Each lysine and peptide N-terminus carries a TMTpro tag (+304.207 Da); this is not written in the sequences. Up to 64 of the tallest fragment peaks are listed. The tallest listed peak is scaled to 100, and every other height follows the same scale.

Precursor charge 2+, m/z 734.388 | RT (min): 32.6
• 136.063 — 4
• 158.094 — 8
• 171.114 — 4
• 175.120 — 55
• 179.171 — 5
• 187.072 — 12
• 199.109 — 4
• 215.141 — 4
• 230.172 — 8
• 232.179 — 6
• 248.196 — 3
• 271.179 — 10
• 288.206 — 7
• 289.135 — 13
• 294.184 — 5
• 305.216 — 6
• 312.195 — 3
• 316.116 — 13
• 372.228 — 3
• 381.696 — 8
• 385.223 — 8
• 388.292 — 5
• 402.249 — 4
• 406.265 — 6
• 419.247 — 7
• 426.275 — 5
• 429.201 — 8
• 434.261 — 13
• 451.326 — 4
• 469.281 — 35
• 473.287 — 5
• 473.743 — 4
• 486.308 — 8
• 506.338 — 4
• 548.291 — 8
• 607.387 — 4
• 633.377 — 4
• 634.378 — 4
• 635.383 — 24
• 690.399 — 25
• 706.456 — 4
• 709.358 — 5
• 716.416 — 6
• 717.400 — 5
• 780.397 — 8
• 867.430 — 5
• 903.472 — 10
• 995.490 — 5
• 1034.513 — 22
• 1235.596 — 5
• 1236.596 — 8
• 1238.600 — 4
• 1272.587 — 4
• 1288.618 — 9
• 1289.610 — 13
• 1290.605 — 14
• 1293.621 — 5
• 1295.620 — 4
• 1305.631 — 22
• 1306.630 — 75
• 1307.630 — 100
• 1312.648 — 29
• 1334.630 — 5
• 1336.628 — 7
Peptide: EMGSASQANIR, probability 0.99
Molecular formula: C53[13C]7H103N17[15N]2O21S
Calculated monoisotopic mass: 1466.7472 Da
Backbone bonds with an ion: 9 of 10
Order taken from the database: G3-S4
Fragment annotation:
175.120  y1
1034.513  y10
434.261  b1
903.472  y9
271.179  y2-NH3
158.094  y1-NH3
780.397  b5
385.223  y3-NH3
288.206  y2
406.265  a1
305.216  cleaved tag
867.430  b6
473.287  y4
709.358  b4
995.490  b7
402.249  y3

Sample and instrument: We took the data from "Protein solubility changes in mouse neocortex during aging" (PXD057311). Biological source: Mus musculus. Sample conditions: run type: fraction series; material: neocortex; fraction: basic pH fraction 42. Protein digestion was performed with trypsin. Fragment spectra were generated by HCD and measured on Orbitrap Exploris 480.